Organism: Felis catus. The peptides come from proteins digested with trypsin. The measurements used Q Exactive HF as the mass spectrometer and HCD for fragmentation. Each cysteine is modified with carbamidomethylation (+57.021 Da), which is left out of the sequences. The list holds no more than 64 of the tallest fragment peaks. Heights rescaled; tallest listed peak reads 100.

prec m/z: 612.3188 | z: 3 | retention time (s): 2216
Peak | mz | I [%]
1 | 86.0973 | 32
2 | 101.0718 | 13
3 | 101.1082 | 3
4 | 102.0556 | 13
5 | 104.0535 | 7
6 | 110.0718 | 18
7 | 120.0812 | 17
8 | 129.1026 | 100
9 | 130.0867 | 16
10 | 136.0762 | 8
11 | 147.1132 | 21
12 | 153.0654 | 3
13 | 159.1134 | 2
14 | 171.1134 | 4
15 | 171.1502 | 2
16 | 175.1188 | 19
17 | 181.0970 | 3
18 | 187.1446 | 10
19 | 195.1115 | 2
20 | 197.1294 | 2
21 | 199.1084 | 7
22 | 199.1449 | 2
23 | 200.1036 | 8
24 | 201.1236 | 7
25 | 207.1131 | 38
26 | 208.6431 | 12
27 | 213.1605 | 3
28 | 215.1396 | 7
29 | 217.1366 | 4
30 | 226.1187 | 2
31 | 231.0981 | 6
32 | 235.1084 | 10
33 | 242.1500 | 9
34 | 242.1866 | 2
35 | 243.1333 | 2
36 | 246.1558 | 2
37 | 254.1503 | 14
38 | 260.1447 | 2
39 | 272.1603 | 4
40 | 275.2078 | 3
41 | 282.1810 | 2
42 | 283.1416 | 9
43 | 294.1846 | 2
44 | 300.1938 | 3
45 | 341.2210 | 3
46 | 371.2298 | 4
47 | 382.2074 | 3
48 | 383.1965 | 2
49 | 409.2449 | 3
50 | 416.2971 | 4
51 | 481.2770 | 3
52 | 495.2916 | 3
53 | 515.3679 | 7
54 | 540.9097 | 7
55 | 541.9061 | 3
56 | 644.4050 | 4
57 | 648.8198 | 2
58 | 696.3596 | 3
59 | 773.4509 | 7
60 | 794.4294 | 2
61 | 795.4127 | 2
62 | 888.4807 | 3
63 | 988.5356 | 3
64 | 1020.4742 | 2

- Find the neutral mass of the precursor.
  Computed: 1833.935 Da. Method: (m/z − 1.00728) × 3.

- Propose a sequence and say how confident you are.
  KLTELSM(ox)QDEEVIKR (prob. 99%)

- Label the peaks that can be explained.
  y1 (175.1188), y3 (416.2971), y4 (515.3679), y5 (644.4050), y6 (773.4509), y7 (888.4807), b2 (242.1866), a1 (101.1082), imm L/I (86.0973), imm Q (101.0718), imm E (102.0556), imm M (104.0535)

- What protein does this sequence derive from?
  Mitochondrial import inner membrane translocase subunit (TIMM10, A0ABI7ZAG0), residues 68 to 82.

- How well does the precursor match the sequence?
  Theoretical m/z 612.3241; mass error -8.7 ppm.

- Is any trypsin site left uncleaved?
  Uncut after K1 and K14; total 2.